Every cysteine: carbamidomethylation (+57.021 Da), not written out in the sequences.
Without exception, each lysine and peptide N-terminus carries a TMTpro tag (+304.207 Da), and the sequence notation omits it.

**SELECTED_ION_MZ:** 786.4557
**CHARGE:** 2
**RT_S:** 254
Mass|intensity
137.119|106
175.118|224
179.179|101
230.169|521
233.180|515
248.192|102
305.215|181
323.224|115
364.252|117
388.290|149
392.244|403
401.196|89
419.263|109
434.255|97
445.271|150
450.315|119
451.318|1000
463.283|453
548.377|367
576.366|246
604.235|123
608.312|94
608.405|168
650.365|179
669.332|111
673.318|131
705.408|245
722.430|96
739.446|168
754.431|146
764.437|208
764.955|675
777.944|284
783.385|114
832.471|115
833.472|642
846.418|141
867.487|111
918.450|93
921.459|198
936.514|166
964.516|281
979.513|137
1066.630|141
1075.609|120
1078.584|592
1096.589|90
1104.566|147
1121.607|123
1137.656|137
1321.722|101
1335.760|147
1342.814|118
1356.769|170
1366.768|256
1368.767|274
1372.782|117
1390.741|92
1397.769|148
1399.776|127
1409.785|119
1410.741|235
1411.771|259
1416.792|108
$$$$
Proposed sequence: SALEQMR[+0.9840]K (prob. 0.90)
PTMs: citrullination on R7 | Chemical formula: C55[13C]14H120N14[15N]4O20S | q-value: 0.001 | From protein: Cytoplasmic dynein 1 heavy chain 1 (DYNC1H1, Q14204) | Location: 60-67 | Species: Homo sapiens | Residues whose order the peaks leave open: none
Peak annotations: 305.22: intact tag | 364.25: a1 | 392.24: b1 | 434.26: y4++ | 445.27: b2-H2O | 451.32: y1 | 463.28: b2 | 548.38: a3 | 576.37: b3 | 608.41: y2 | 705.41: b4 | 722.43: y3-NH3 | 739.45: y3 | 777.94: precursor-NH3++ | 833.47: b5 | 867.49: y4 | 936.51: a6 | 964.52: b6 | 979.51: y5-NH3 | 1104.57: b7-NH3 | 1121.61: b7

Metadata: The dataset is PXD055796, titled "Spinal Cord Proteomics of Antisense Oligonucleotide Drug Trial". Sample organism: Homo sapiens. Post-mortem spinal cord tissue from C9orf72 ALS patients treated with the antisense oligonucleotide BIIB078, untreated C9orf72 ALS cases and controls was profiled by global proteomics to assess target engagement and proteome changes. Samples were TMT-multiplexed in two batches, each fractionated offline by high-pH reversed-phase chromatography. The sample: run type: fraction series; material: spinal cord tissue; extract: high-pH reversed-phase peptide fraction; fraction: 87. Digested with trypsin. Fragmentation: HCD; instrument: Orbitrap Astral.